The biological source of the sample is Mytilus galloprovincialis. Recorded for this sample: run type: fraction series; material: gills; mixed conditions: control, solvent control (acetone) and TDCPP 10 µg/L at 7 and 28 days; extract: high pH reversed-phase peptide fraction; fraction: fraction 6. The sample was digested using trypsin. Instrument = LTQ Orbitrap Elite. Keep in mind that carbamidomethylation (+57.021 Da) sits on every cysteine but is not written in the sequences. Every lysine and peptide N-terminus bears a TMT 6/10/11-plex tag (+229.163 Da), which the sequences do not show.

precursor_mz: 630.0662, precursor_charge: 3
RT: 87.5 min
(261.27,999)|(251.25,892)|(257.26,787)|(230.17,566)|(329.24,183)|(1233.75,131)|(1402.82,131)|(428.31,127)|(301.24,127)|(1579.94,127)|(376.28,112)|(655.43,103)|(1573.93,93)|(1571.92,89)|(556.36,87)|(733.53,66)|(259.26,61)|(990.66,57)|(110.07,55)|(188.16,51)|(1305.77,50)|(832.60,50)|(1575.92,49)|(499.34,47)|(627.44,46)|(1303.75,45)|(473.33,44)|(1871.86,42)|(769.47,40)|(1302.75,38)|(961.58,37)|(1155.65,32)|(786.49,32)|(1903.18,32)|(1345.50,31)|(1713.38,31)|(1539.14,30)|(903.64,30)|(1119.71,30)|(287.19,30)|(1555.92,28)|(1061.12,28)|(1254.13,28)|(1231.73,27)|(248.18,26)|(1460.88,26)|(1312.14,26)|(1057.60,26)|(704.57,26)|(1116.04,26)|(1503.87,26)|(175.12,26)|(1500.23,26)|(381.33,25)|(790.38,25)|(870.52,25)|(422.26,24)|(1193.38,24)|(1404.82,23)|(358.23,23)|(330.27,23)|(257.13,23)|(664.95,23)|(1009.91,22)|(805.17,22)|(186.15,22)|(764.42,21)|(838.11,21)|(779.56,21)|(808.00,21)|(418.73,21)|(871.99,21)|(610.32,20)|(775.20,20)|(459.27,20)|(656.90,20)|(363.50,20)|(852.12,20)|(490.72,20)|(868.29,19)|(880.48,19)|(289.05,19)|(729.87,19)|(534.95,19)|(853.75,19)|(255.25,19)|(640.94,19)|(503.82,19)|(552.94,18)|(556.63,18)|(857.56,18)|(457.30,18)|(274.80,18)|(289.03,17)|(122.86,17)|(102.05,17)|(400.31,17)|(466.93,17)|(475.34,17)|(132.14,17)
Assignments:
- 376.28: y1 +K
- 733.53: y2 +K
- 832.60: y3 +V
- 903.64: y4 +A
- 990.66: y5 +S
- 1119.71: y6 +E
- 1233.75: y7 +N
- 1460.88: y10 +AGV
- 329.24: b1 +V
- 428.31: b2 +V
- 499.34: b3 +A
- 556.36: b4 +G
- 655.43: b5 +V
- 769.47: b6 +N
- 1155.65: b10
- 301.24: a1
- 400.31: a2
- 627.44: a5
- 102.05: Imm-E
- 230.17: cleaved tag
Proposed peptide: VVAGVNESAVKK [99%]
PTMs: only the fixed ones
Calculated mass: 1887.1762 Da
Cleavages seen: 11 of 11
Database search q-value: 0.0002
Protein's organism: Mytilus galloprovincialis
Measured neutral mass: 1887.177 Da
Order not shown by the fragments: none